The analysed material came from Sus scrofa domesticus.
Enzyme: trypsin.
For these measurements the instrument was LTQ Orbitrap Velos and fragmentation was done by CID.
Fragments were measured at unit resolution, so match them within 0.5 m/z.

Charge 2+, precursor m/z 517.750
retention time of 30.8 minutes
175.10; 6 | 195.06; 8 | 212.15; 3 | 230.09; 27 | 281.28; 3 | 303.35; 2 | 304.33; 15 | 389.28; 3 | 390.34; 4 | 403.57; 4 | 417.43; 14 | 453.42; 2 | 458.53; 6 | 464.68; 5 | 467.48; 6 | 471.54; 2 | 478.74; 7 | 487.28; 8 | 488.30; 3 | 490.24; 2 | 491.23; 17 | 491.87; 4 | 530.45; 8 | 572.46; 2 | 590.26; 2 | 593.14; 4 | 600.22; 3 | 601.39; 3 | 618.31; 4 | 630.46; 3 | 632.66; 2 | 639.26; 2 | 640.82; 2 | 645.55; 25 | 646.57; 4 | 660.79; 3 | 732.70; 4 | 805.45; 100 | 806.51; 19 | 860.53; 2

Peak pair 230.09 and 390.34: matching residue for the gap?
Subtraction gives 160.25, which matches the residue mass of cysteine (C) with carbamidomethylation (160.03).

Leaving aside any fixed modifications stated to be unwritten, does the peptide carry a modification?
Yes. Mods: carbamidomethylation on C3.

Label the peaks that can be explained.
805.45 (y(6)+); 230.09 (b(2)+); 645.55 (y(5)+); 806.51 (y(6)+ isotope); 304.33 (y(2)+); 417.43 (y(3)+); 487.28 (b(4)-H2O+); 530.45 (y(4)+); 467.48 (y(7)++); 175.10 (y(1)+); 618.31 (b(5)+); 646.57 (y(5)+ isotope); 390.34 (b(3)+); 212.15 (b(2)-H2O+); 600.22 (b(5)-H2O+); 860.53 (b(7)+)

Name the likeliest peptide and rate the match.
TQC(+57.02)DILER
P(correct): 99%

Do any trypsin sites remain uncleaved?
Count: 0.

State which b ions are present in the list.
b2, b3, b5 and b7.

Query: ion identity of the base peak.
m/z 805.45, ion y(6)+, the last 6 residues (CDILER), charge 1+.

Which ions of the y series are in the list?
y1, y2, y3, y4, y5, y6 and y7.